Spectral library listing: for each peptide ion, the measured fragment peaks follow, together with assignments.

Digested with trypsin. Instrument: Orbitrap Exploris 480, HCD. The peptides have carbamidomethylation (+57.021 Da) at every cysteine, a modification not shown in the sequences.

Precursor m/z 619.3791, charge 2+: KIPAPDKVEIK
101.107 3 a1
102.055 8 immonium E
110.071 9
120.080 3
129.102 100 y1-H2O
130.086 5 y1-NH3
136.076 6
141.102 9
147.113 14 y1
159.075 4
169.097 14
171.112 2
175.119 9
181.060 2
183.149 2
197.165 7
199.070 3
214.189 2 a2
218.150 7
219.148 4
224.174 3 b2-H2O
227.064 4
239.148 4
240.132 4
242.186 15 b2
247.141 3
260.197 7 y2
289.185 7
310.174 4
331.120 3
384.146 4
402.157 5
414.742 8 y7(2+)
445.195 3
455.183 5
473.196 8
498.789 34 y9(2+)
555.309 4
586.793 4
601.287 9
602.272 5
616.396 2 y5
641.810 3
642.311 4
692.330 4
692.832 4
737.377 4
750.353 4
776.394 4
805.429 3
806.416 4
827.429 3
828.482 21 y7
850.472 7
851.451 3
853.398 2
854.382 2
899.524 5 y8
953.437 2
978.547 5
990.508 3
991.467 3
996.572 75 y9
1109.623 2
Estimated confidence: 99%